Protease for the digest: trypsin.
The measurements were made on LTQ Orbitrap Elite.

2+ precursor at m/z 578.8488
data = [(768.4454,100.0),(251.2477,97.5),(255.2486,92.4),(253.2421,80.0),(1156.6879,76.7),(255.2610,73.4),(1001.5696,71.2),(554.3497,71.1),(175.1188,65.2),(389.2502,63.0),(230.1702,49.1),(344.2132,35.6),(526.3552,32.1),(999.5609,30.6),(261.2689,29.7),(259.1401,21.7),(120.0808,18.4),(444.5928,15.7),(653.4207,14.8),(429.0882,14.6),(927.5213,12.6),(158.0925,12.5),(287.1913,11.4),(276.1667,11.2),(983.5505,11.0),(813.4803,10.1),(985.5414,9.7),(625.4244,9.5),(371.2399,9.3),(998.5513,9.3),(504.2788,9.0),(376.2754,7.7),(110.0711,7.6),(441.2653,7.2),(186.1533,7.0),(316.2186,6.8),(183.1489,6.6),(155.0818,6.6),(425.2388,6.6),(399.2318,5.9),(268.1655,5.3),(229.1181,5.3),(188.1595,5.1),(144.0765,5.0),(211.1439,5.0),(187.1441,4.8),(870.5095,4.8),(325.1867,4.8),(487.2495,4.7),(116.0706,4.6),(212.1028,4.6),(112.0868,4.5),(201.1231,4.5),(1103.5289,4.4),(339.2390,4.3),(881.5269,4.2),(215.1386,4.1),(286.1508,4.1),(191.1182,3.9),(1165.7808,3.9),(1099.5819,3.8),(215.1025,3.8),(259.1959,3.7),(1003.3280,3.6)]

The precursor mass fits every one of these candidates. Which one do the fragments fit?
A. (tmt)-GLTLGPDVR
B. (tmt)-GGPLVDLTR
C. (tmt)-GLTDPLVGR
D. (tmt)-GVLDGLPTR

Best fit: B
In terms of matched b and y ions, the counts are 3 for A, 13 for B, 3 for C and 5 for D.

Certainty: confident
Fragment matches:
y1: 175.1188
y2: 276.1667
y3: 389.2502
y4: 504.2788
y7: 813.4803
y8: 870.5095
b1: 287.1913
b2: 344.2132
b3: 441.2653
b4: 554.3497
b5: 653.4207
b6: 768.4454
b7: 881.5269
y1-NH3: 158.0925
y2-NH3: 259.1401
y3-H2O: 371.2399
y4-NH3: 487.2495
a1: 259.1959
a2: 316.2186
a4: 526.3552
a5: 625.4244
p: 1156.6879
GPL internal: 268.1655
PLVD internal: 425.2388
imm(R-NH3): 112.0868
cleaved tag: 230.1702